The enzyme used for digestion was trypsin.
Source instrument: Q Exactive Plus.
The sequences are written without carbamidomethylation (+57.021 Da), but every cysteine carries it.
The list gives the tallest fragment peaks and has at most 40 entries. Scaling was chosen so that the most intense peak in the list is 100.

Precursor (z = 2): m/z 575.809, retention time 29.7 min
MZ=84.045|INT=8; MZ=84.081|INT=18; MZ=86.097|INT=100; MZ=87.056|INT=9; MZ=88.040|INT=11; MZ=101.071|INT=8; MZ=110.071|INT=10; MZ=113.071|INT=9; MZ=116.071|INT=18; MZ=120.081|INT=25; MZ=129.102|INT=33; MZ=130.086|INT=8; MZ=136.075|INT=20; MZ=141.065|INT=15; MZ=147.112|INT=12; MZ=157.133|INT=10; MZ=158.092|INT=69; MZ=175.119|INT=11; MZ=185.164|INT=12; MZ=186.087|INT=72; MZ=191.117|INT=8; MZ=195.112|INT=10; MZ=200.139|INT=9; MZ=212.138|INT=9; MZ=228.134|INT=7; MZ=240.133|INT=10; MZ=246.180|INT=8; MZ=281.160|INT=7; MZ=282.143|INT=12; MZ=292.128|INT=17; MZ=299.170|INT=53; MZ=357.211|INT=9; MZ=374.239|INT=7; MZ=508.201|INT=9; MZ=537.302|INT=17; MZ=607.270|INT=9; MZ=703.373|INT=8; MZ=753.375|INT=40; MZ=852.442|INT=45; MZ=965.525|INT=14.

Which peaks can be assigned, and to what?
- 147.112: y1
- 246.180: y2
- 374.239: y3
- 537.302: y4
- 753.375: y6
- 852.442: y7
- 965.525: y8
- 186.087: b2
- 299.170: b3
- 129.102: y1-H2O
- 130.086: y1-NH3
- 357.211: y3-NH3
- 281.160: b3-H2O
- 282.143: b3-NH3
- 87.056: a1
- 158.092: a2
- 200.139: QV-CO internal
- 228.134: QV internal
- 292.128: YQ internal
- 508.201: SEYQ internal
- 84.045: immonium E-H2O
- 84.081: immonium K-NH3
- 86.097: immonium L/I
- 101.071: immonium Q
- 136.075: immonium Y

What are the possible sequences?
{"NAIVSEYQVK": "firm, 99%"}

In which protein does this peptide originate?
MI domain-containing protein (PHATRDRAFT_50049, B7GCR5), residues 392 to 401.